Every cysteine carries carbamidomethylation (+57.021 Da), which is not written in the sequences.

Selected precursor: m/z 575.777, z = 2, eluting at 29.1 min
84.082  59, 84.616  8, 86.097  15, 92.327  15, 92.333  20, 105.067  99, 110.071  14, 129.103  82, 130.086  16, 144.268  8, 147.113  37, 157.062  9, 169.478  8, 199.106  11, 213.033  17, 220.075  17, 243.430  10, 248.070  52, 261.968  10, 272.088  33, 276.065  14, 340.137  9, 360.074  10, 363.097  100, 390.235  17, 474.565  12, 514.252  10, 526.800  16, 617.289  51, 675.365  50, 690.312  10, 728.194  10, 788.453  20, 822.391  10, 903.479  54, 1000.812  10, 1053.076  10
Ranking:
  SCDLVGEKDK	0.99
Modified residues: only the fixed ones | Elemental formula: C46H79N13O19S | Calculated mass: 1149.5336 Da | Share of listed intensity explained: 54% | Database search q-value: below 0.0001 | Order not shown by the fragments: S1-C2, V5-E7, K8-D9
Annotation: 147.113 -> y1, 390.235 -> y3, 675.365 -> y6, 788.453 -> y7, 903.479 -> y8, 248.070 -> b2, 363.097 -> b3, 129.103 -> y1-H2O, 130.086 -> y1-NH3, 220.075 -> a2, 84.082 -> immonium K-NH3, 86.097 -> immonium L/I

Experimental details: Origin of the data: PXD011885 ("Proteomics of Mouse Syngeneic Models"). Sample: Mus musculus. Experimental condition: strain: RENCA; tumor type: renal cancer; extract: membrane-enriched fraction. The digest was prepared with trypsin. Fragmentation by HCD; spectra measured on Q Exactive.